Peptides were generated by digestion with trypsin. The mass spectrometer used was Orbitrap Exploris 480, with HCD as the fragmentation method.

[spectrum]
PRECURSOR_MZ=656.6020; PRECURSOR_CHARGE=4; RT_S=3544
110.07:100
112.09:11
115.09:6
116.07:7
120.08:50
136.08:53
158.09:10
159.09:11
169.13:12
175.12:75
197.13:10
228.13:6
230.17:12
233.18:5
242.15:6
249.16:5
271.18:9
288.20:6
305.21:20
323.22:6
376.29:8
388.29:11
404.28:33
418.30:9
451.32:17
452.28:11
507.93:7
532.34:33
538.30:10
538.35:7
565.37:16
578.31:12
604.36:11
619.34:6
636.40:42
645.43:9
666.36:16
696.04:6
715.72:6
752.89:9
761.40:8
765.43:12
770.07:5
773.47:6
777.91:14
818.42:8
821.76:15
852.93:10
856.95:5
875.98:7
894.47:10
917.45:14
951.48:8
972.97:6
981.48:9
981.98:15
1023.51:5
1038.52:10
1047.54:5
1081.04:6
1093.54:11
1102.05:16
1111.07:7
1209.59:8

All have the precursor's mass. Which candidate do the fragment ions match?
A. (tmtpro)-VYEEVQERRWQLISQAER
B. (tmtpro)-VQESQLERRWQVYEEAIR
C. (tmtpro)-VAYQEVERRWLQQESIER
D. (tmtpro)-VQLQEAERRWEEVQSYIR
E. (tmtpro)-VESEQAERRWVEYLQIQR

Chosen: D ((tmtpro)-VQLQEAERRWEEVQSYIR). Ion types: b and y; matched: 2 for A, 4 for B, 2 for C, 14 for D and 2 for E.

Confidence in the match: very strong
Fragment matches: 175.12 [y1], 288.20 [y2], 538.30 [y4], 666.36 [y5], 765.43 [y6], 894.47 [y7], 1023.51 [y8], 1209.59 [y9], 761.40 [y11^2], 507.93 [y11^3], 404.28 [b1], 532.34 [b2], 645.43 [b3], 696.04 [b14^3], 158.09 [y1-NH3], 271.18 [y2-NH3], 752.89 [y11-NH3^2], 852.93 [y13-NH3^2], 917.45 [y14-NH3^2], 981.48 [y15-NH3^2], 1102.05 [y17-NH3^2], 856.95 [b11-NH3^2], 376.29 [a1], 228.13 [internal VQ], 242.15 [internal QL], 112.09 [Imm-R-NH3], 136.08 [Imm-Y], 159.09 [Imm-W], 305.21 [cleaved tag], 981.98 [y15-NH3^2 M+1]